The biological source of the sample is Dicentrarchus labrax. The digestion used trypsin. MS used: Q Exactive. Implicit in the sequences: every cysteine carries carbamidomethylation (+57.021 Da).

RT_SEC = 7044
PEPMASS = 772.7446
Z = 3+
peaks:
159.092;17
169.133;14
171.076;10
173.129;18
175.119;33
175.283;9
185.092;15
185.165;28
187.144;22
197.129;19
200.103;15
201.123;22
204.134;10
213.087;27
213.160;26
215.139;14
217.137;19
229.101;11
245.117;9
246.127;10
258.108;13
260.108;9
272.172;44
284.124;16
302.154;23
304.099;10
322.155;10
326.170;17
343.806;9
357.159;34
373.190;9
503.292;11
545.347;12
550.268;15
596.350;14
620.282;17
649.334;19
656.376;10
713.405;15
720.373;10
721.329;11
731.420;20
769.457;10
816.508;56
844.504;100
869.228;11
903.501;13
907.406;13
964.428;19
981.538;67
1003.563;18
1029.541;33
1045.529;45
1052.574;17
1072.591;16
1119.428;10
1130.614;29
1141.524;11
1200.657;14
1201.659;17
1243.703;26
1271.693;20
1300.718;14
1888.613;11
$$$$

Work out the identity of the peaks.
175.119 [y1 +R] | 322.155 [y2 +M[Oxidation]] | 550.268 [y4 +VE] | 649.334 [y5 +V] | 720.373 [y6 +A] | 1045.529 [y9 +PDL] | 731.420 [b7] | 844.504 [b8 +L] | 1072.591 [b10 +PM] | 1200.657 [b11 +Q] | 1271.693 [b12 +A] | 656.376 [y6-CH4SO] | 769.457 [y7-CH4SO] | 981.538 [y9-CH4SO] | 1052.574 [y10-CH4SO] | 713.405 [b7-H2O] | 816.508 [a8] | 1243.703 [a12] | 284.124 [APD internal] | 326.170 [PDL internal] | 357.159 [PMQ internal] | 1201.659 [b11 isotope]

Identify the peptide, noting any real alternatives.
RFVGLGTLPMQAPDLAVVEM[Oxidation]R
P(correct): 99%
Close rivals: none

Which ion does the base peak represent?
Ion b8 is the peak at m/z 844.504: the first 8 residues (RFVGLGTL), charge 1+.

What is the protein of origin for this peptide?
2-amino-3-carboxymuconate-6-semialdehyde decarboxylase (acmsd, A0A8C4F9M6), residues 110 to 130.

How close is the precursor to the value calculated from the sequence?
The m/z calculates to 772.7449, so the error is -0.4 ppm.

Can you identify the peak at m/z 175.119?
m/z 175.119 is identified as y1, representing the last residue (R), charge 1+.